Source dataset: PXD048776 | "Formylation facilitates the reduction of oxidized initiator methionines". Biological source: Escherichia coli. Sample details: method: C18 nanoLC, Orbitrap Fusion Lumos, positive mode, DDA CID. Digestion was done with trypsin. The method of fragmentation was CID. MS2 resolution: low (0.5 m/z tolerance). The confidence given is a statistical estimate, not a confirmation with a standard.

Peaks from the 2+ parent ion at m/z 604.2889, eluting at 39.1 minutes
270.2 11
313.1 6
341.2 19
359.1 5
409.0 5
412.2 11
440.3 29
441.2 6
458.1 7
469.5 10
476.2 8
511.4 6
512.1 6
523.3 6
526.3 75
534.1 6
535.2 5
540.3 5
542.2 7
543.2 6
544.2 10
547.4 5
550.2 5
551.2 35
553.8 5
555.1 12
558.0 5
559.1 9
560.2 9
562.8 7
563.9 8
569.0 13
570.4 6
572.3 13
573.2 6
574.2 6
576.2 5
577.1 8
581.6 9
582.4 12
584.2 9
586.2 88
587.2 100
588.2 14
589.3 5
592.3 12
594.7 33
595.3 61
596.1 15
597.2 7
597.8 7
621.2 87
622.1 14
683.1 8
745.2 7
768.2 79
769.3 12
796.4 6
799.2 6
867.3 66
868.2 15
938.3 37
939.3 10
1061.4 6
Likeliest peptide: GVLAVM(+15.99)PDM(+15.99)DK (prob. 0.99)
Mods: oxidation on M6 and oxidation on M9
Chemical formula: C50H86N12O18S2
Theoretical neutral mass: 1206.5624 Da
Explained intensity: 60%
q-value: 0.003
Taxon: Escherichia coli
Neutral mass: 1206.563 Da
Order taken from the database: G1-V2, P7-D8, M9-D10
Identified fragments: b(3) 270.2, a(4) 313.1, b(4) 341.2, y(3) 409.0, a(5) 412.2, b(5) 440.3, b(5) isotope 441.2, y(8)++ 469.5, y(9)++ 526.3, b(6) 587.2, b(6) isotope 588.2, precursor-H2O++ 595.3, y(5) 621.2, y(5) isotope 622.1, y(6) 768.2, y(6) isotope 769.3, b(8) 799.2, y(7) 867.3, y(7) isotope 868.2, y(8) 938.3, y(8) isotope 939.3, b(10) 1061.4